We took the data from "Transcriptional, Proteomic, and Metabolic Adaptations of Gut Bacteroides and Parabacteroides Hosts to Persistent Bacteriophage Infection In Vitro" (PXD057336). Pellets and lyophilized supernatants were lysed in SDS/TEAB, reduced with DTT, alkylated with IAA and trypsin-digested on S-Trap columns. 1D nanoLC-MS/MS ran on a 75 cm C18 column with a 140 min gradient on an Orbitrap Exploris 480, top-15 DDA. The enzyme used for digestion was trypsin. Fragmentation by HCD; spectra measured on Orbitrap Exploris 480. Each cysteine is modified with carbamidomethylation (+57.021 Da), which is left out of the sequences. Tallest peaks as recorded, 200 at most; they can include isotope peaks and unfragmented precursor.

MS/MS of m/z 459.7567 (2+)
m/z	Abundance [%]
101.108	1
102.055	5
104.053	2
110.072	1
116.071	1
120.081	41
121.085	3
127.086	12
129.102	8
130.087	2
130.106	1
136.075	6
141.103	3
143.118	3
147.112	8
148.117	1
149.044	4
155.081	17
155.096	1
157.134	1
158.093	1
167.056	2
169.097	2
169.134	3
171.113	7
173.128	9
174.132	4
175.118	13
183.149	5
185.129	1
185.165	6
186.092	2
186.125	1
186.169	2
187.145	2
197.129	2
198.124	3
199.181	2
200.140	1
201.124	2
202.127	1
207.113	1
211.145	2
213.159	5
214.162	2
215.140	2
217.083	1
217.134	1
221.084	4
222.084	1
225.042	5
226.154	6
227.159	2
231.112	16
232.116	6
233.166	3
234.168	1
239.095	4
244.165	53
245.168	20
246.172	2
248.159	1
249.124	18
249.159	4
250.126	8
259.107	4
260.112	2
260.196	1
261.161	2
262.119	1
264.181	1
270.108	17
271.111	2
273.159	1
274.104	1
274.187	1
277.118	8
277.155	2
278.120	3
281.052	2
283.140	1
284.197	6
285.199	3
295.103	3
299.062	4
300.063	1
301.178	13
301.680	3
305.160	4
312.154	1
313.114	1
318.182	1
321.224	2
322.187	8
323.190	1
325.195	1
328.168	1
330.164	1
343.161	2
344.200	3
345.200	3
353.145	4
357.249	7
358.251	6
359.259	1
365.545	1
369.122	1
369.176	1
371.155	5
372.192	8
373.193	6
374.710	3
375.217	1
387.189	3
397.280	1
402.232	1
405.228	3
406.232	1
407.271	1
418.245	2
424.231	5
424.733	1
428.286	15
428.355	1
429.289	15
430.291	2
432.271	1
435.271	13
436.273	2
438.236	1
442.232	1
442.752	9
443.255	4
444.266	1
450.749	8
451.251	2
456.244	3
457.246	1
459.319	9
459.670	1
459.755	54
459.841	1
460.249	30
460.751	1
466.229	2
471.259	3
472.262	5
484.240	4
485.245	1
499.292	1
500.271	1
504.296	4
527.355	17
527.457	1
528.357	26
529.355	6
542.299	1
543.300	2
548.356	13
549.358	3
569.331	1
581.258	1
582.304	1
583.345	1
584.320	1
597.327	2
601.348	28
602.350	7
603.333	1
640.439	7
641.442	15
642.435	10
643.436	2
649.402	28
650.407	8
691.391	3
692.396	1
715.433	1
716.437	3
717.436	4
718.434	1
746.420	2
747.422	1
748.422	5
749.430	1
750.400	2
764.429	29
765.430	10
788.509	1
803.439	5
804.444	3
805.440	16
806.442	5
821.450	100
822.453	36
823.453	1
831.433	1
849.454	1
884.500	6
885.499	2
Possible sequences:
* PGDTLIFR [toss-up]
* PGDTLLFR [long shot]
* PGDTIIFR [long shot]
Interpreted peaks for the first candidate:
mz,ion
175.118,y1
322.187,y2
435.271,y3
548.356,y4
649.402,y5
764.429,y6
821.450,y7
155.081,b2
270.108,b3
371.155,b4
484.240,b5
597.327,b6
158.093,y1-NH3
305.160,y2-NH3
418.245,y3-NH3
746.420,y6-H2O
803.439,y7-H2O
353.145,b4-H2O
466.229,b5-H2O
127.086,a2
343.161,a4
456.244,a5
569.331,a6
450.749,p-H2O++
459.755,p++
187.145,internal TL-CO
197.129,internal TL-H2O
215.140,internal TL
217.083,internal DT
233.166,internal IF-CO
261.161,internal IF
274.104,internal GDT
312.154,internal DTL-H2O
330.164,internal DTL
387.189,internal GDTL
120.081,imm F
121.085,imm F isotope
234.168,internal IF-CO isotope
271.111,b3 isotope
323.190,y2 isotope
436.273,y3 isotope
451.251,p-H2O++ isotope
457.246,a5 isotope
485.245,b5 isotope
549.358,y4 isotope
650.407,y5 isotope
747.422,y6-H2O isotope
765.430,y6 isotope
804.444,y7-H2O isotope
822.453,y7 isotope
823.453,y7 2nd isotope